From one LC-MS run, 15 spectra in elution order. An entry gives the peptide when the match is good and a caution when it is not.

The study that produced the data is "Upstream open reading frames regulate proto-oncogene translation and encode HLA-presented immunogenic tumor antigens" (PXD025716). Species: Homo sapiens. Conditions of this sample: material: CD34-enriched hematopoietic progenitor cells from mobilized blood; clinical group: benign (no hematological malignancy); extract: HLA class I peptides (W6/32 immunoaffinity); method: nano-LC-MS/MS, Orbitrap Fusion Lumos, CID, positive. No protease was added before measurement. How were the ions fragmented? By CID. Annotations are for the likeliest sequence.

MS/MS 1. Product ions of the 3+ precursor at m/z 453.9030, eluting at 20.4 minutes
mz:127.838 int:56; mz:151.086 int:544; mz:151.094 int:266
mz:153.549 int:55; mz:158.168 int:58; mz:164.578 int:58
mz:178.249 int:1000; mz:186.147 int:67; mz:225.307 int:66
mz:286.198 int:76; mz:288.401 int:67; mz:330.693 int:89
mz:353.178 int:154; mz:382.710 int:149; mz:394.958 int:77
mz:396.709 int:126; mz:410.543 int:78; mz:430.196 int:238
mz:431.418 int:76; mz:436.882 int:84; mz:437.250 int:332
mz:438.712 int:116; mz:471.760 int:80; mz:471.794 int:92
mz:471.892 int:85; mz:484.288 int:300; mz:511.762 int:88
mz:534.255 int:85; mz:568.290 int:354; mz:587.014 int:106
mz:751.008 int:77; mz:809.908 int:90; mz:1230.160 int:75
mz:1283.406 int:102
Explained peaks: 568.290 -> y4, 437.250 -> y3, 484.288 -> b4, 430.196 -> y7-NH3 2+, 353.178 -> y5 2+, 396.709 -> b7 2+, 438.712 -> y7 2+, 511.762 -> b9 2+
Top candidate: RVVEGNHMVYR 99%

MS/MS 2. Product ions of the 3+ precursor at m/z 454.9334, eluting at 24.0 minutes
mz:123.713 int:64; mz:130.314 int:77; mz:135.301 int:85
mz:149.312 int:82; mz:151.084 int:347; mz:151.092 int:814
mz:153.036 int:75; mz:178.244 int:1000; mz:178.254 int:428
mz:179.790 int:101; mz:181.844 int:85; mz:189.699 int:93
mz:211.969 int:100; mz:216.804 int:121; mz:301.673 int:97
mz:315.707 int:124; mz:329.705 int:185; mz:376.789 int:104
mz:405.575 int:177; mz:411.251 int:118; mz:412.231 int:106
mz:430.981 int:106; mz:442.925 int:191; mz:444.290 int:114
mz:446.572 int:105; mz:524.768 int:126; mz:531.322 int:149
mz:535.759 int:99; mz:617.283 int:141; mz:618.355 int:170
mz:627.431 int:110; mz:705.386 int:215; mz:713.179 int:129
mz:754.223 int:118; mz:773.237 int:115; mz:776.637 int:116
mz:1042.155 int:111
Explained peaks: 705.386 -> y7, 329.705 -> b5 2+, 618.355 -> y6, 531.322 -> y5, 444.290 -> y4
Top candidate: RYKPLSSSAVVR 90%

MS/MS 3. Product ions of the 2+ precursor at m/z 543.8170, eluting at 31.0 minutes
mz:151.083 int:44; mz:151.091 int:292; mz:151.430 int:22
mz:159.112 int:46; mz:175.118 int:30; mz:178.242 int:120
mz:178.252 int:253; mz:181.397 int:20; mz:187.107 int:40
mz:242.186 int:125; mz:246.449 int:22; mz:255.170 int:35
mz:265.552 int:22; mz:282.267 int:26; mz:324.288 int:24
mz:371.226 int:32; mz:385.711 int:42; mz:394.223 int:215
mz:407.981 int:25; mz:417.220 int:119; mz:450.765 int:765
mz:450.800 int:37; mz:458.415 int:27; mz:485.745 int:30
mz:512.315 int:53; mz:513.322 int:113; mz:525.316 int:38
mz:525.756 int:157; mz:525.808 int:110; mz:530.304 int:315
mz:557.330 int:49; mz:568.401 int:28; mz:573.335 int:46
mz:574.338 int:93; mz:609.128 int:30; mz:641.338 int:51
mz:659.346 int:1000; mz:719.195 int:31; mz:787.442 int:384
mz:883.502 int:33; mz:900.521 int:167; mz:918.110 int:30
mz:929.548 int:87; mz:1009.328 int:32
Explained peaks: 659.346 -> y5, 450.765 -> y7 2+, 787.442 -> y6, 530.304 -> y4, 394.223 -> y6 2+, 900.521 -> y7, 242.186 -> int(LK), 417.220 -> y3, 641.338 -> y5-H2O, 557.330 -> b5, 159.112 -> a2, 385.711 -> y6-NH3 2+, 187.107 -> b2, 883.502 -> y7-NH3, 371.226 -> int(LKE), 175.118 -> y1
Top candidate: SVLKELQNR 99%

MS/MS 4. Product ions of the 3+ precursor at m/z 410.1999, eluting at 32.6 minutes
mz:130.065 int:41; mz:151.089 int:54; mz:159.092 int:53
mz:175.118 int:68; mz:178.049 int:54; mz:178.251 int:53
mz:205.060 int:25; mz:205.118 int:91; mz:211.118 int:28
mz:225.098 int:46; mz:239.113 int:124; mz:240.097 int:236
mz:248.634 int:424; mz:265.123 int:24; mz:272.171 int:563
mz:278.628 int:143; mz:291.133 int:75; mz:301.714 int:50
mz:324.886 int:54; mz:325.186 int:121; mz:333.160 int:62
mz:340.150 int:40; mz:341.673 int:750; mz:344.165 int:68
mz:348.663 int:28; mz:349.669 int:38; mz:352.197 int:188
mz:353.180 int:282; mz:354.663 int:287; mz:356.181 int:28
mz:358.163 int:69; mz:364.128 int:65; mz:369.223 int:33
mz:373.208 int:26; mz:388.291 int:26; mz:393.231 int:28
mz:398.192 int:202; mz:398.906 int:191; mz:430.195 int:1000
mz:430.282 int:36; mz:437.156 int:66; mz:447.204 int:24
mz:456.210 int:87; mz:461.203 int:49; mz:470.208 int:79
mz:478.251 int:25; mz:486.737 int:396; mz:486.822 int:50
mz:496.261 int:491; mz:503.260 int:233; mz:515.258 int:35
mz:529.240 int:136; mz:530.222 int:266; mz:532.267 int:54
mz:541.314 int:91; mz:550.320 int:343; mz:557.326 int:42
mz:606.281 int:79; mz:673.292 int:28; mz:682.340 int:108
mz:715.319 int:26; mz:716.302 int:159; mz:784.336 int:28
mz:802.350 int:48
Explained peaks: 353.180 -> b3-NH3, 240.097 -> b2-NH3, 352.197 -> b3-H2O, 239.113 -> b2-H2O, 802.350 -> y7, 784.336 -> y7-H2O, 715.319 -> y6
Top candidate: QQIGSYFGSEI 60%

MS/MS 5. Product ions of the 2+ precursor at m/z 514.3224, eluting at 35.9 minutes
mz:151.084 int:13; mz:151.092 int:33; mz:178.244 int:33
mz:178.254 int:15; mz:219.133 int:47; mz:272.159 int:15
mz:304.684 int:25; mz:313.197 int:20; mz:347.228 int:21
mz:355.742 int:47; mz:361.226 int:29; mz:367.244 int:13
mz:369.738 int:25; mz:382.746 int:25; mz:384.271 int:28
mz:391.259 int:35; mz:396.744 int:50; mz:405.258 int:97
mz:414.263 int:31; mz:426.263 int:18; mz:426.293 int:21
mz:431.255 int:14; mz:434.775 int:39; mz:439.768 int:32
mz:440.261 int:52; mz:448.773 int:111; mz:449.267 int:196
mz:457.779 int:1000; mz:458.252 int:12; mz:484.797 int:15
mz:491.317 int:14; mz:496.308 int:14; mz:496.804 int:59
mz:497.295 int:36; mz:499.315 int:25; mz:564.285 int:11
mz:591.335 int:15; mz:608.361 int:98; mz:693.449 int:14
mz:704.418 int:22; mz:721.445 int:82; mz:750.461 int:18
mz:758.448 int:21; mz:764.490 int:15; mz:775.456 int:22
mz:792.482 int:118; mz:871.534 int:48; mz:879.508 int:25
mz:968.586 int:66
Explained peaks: -
Top candidate: unidentified

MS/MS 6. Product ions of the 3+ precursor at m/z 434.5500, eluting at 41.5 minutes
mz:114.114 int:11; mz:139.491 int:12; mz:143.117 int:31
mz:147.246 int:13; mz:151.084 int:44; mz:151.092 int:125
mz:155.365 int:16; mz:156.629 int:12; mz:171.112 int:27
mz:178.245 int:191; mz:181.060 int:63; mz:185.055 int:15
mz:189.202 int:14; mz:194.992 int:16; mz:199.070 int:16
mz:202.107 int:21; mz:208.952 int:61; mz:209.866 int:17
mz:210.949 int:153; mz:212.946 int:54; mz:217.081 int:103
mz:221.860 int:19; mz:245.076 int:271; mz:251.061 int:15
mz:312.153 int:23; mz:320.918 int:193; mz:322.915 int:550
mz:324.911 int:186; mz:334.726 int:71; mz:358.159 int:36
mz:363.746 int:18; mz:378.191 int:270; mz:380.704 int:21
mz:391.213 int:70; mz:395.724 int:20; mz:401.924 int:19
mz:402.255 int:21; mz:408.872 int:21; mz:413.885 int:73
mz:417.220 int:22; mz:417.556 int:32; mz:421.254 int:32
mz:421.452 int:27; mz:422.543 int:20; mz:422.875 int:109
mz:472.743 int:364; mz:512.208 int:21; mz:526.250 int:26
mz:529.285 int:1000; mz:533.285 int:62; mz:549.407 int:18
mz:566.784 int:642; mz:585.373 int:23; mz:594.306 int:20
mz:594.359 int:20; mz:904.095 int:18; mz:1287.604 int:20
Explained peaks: 529.285 -> y8 2+, 472.743 -> y7 2+, 245.076 -> b2, 217.081 -> a2, 391.213 -> y6 2+, 358.159 -> b3, 526.250 -> y4
Top candidate: DELYRVSKEY 90%

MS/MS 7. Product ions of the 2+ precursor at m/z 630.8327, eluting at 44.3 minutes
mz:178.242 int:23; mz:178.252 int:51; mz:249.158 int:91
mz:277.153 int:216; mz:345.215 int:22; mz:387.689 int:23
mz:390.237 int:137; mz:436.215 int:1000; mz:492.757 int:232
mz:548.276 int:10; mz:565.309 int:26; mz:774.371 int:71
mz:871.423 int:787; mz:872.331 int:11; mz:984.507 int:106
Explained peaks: 436.215 -> y8 2+, 871.423 -> y8, 492.757 -> y9 2+, 277.153 -> b2, 390.237 -> b3, 984.507 -> y9, 249.158 -> a2, 774.371 -> y7, 387.689 -> y7 2+, 548.276 -> y5
Top candidate: IYLPPEASSQR 90%

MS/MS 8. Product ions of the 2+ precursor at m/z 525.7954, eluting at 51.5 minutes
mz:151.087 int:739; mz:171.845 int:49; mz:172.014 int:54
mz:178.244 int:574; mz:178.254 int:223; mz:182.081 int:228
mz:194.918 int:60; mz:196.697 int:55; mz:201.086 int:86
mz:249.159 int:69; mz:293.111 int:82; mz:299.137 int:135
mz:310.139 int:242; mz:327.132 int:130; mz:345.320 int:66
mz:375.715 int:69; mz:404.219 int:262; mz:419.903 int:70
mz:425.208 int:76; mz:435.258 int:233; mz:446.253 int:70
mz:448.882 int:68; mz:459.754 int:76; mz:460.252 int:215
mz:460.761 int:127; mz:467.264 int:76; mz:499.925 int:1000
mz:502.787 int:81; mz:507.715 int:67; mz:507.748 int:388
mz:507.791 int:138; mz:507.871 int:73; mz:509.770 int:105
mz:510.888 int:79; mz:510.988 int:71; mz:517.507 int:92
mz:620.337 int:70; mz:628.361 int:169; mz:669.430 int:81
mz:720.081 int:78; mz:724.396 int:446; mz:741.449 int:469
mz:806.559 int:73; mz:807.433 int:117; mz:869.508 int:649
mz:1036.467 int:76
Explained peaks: 869.508 -> b8, 741.449 -> b7, 310.139 -> y2, 435.258 -> b8 2+, 182.081 -> y1, 628.361 -> b6, 201.086 -> b2, 293.111 -> y2-NH3
Top candidate: AEVKSLIQY 99%

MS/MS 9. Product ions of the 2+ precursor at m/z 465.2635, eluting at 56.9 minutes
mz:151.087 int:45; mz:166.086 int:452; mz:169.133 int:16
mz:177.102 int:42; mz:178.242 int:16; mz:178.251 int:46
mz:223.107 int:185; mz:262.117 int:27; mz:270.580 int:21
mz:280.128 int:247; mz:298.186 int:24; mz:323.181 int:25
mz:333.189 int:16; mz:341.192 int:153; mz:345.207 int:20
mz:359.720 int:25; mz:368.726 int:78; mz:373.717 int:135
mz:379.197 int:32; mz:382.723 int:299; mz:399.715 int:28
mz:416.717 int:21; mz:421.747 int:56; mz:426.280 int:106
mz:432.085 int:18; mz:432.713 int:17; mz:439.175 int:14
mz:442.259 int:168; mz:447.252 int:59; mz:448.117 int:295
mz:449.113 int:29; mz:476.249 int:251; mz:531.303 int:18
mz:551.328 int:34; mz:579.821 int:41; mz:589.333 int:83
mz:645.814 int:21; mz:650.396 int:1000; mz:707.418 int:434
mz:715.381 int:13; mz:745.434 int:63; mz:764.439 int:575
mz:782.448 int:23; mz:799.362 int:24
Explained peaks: 650.396 -> b6, 764.439 -> b8, 166.086 -> y1, 707.418 -> b7, 382.723 -> b8 2+, 476.249 -> y5, 280.128 -> y3, 223.107 -> y2, 341.192 -> b3, 373.717 -> b8-H2O 2+, 589.333 -> y6, 745.434 -> y7, 421.747 -> y8 2+, 551.328 -> b5, 379.197 -> y4, 262.117 -> y3-H2O, 323.181 -> b3-H2O, 345.207 -> b7-H2O 2+
Top candidate: SPRLPVGGF 99%

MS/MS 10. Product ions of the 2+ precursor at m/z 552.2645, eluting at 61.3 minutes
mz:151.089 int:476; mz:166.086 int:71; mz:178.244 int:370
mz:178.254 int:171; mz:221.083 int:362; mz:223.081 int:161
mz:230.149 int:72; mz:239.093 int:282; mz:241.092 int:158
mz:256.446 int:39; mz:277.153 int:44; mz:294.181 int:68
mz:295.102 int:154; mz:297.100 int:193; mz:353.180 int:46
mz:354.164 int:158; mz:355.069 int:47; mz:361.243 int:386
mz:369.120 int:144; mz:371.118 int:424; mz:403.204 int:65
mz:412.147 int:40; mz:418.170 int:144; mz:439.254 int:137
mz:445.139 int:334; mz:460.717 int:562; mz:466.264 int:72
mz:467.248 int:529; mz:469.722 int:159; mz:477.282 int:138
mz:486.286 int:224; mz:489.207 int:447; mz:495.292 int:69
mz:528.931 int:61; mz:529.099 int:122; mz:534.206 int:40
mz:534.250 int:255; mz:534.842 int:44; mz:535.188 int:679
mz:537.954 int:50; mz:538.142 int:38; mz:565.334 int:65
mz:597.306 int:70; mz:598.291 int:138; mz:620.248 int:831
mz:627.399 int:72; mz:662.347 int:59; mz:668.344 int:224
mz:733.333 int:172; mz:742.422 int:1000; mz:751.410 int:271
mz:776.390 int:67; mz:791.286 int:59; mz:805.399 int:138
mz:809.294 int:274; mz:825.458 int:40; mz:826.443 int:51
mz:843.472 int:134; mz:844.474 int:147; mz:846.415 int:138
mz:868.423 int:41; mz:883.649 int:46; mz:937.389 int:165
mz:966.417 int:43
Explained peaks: 620.248 -> y5, 460.717 -> b8-H2O 2+, 467.248 -> b4-NH3, 489.207 -> y4, 668.344 -> b6-H2O, 733.333 -> y6, 469.722 -> b8 2+, 354.164 -> b3-NH3, 418.170 -> y3, 805.399 -> b7-H2O, 846.415 -> y7, 598.291 -> b5-NH3, 466.264 -> b4-H2O, 166.086 -> y1, 597.306 -> b5-H2O, 403.204 -> b7-H2O 2+, 353.180 -> b3-H2O
Top candidate: QELLMAHDF 99%

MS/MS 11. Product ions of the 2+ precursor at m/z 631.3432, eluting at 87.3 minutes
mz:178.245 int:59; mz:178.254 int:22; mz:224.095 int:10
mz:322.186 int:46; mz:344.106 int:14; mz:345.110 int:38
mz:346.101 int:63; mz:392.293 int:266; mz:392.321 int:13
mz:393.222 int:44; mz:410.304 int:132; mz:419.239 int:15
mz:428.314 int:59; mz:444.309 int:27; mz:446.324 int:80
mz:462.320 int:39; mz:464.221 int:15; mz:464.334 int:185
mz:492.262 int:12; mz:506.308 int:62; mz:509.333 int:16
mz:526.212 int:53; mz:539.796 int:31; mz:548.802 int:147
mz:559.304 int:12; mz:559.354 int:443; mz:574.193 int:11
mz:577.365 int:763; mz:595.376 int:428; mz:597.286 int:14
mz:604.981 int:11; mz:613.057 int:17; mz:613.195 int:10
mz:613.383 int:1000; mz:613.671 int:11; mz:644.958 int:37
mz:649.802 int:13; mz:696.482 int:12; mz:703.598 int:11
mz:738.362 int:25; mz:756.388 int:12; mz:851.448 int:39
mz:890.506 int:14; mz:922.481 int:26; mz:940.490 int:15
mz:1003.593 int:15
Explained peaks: 548.802 -> b10 2+, 506.308 -> y4, 526.212 -> b5-H2O, 322.186 -> y2, 393.222 -> y3, 851.448 -> b8-H2O, 539.796 -> b10-H2O 2+, 922.481 -> b9-H2O, 738.362 -> b7-H2O, 940.490 -> b9, 1003.593 -> y9, 890.506 -> y8
Top candidate: EEIGDVLLARF 90%

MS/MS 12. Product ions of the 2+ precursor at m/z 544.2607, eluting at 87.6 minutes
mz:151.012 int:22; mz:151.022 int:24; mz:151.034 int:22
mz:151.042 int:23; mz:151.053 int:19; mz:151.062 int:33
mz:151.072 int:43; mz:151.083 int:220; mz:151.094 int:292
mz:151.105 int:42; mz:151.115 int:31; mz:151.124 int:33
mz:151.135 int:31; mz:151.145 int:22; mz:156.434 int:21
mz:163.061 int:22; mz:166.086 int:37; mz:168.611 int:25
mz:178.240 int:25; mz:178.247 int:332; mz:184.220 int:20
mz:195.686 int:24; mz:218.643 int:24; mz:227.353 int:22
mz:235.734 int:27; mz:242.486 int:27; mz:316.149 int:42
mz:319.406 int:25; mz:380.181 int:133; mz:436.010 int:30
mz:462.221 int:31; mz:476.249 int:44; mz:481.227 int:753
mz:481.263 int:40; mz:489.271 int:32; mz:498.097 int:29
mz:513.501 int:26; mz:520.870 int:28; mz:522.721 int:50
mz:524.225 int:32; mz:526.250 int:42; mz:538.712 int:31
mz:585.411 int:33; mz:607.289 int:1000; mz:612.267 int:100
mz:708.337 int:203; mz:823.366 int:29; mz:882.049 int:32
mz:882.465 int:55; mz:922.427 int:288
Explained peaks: 607.289 -> b5, 481.227 -> y4, 922.427 -> b8, 708.337 -> b6, 380.181 -> y3, 612.267 -> y5, 476.249 -> b4, 316.149 -> int(TDV), 166.086 -> y1, 823.366 -> b7
Top candidate: AYQLMTDVF 99%

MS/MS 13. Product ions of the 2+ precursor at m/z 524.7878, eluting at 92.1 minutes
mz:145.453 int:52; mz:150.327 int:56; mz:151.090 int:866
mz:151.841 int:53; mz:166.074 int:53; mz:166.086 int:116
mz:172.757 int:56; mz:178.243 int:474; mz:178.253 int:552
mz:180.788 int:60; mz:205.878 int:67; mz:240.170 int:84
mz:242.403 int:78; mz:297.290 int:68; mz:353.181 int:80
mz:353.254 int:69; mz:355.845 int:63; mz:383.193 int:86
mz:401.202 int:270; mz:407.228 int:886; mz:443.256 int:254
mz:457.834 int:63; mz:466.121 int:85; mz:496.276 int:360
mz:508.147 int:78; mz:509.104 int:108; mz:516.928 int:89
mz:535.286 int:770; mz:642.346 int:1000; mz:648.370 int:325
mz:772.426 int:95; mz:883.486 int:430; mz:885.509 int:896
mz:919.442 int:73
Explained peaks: 642.346 -> b6, 407.228 -> y3, 535.286 -> y4, 883.486 -> b8, 496.276 -> b5-H2O, 648.370 -> y5, 401.202 -> b4, 166.086 -> y1, 383.193 -> b4-H2O
Top candidate: SEALLQLQF 99%

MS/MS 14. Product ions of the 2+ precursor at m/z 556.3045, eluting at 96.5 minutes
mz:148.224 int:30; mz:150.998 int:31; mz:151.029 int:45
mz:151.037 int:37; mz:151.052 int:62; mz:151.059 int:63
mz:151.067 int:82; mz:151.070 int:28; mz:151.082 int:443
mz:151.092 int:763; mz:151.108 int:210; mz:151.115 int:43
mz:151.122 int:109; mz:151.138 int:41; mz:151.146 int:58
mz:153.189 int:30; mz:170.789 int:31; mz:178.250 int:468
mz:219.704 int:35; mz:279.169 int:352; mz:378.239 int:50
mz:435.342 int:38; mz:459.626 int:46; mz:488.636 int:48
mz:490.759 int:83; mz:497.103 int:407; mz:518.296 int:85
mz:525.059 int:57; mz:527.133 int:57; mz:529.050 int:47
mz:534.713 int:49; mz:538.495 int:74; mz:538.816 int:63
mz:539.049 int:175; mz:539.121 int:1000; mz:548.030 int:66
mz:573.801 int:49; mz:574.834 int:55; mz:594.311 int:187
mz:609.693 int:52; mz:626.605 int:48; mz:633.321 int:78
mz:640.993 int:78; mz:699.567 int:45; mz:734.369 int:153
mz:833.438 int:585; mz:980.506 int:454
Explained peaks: 833.438 -> b7, 980.506 -> b8, 279.169 -> y2, 594.311 -> y5, 734.369 -> b6, 518.296 -> b4, 633.321 -> b5, 378.239 -> y3
Top candidate: LYLQDTVFL 99%

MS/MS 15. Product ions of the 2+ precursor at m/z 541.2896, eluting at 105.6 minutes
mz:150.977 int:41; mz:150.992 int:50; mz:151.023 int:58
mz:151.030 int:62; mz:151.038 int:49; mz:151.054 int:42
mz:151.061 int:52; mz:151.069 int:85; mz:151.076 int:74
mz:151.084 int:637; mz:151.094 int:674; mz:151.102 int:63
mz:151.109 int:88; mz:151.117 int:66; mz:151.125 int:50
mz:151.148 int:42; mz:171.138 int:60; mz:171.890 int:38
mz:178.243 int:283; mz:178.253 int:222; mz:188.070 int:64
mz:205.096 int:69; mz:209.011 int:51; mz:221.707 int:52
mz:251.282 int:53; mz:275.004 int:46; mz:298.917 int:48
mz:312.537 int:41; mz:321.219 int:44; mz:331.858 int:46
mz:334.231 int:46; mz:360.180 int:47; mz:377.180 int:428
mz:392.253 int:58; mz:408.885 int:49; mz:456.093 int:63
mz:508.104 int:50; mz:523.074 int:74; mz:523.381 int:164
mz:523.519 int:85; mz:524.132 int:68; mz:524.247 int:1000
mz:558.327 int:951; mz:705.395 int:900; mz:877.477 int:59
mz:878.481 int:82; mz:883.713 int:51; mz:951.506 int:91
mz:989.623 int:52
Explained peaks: 524.247 -> y4, 558.327 -> b5, 705.395 -> b6, 377.180 -> y3, 205.096 -> y1, 877.477 -> b8
Top candidate: AYPIIFTAW 90%